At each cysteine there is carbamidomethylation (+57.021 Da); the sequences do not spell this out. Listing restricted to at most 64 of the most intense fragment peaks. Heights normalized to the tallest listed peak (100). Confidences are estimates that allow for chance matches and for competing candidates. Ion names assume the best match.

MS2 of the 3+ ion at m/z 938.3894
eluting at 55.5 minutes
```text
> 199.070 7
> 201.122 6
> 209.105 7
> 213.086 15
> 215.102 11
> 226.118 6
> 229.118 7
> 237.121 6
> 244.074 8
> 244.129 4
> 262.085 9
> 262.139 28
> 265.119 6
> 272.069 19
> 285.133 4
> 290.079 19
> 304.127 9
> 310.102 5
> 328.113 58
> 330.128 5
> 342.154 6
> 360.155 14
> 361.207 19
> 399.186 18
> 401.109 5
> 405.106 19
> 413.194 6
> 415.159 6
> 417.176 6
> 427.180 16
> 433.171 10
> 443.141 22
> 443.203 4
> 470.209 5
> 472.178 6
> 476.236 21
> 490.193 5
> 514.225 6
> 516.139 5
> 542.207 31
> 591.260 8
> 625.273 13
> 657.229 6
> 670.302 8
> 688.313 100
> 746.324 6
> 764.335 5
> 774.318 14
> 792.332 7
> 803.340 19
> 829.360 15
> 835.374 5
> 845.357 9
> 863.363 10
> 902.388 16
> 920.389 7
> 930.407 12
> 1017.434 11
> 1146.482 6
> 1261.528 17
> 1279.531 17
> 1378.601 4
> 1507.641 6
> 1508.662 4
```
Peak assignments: [(262.139, "y2+ +DK"), (361.207, "y3+ +V"), (476.236, "y4+ +D"), (591.260, "y5+ +D"), (688.313, "y6+ +P"), (803.340, "y7+ +D"), (1146.482, "y10+ +EDV"), (792.332, "b7+"), (863.363, "b8+ +A"), (920.389, "b9+ +G"), (1017.434, "b10+ +P"), (1279.531, "b12+ +FD"), (1378.601, "b13+ +V"), (1507.641, "b14+ +E"), (244.129, "y2-H2O+"), (670.302, "y6-H2O+"), (433.171, "b4-H2O+"), (490.193, "b5-H2O+"), (774.318, "b7-H2O+"), (845.357, "b8-H2O+"), (902.388, "b9-H2O+"), (1261.528, "b12-H2O+"), (764.335, "a7+"), (835.374, "a8+"), (201.122, "VE-CO internal"), (209.105, "HA internal"), (213.086, "DP internal"), (215.102, "DV internal"), (226.118, "AGP internal"), (229.118, "VE internal"), (237.121, "YT-CO internal"), (262.085, "EC-CO internal"), (265.119, "YT internal"), (272.069, "EC-H2O internal"), (285.133, "FH internal"), (290.079, "EC internal"), (328.113, "DPD internal"), (330.128, "DVD internal"), (342.154, "GFH internal"), (360.155, "PFD internal"), (405.106, "CED internal"), (413.194, "GFHA internal"), (417.176, "GPFD internal"), (427.180, "DVDP internal"), (443.141, "DPDD internal"), (443.203, "TGFH internal"), (542.207, "PDDVD internal")]
Best match: EGYTGFHAGPFDVECEDVDPDDVDK (prob. 99%)
Chemical formula: C121H169N29O47S; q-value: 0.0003; Precursor neutral mass: 2812.146 Da

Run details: The peptides result from digestion with trypsin. Fragmented using HCD.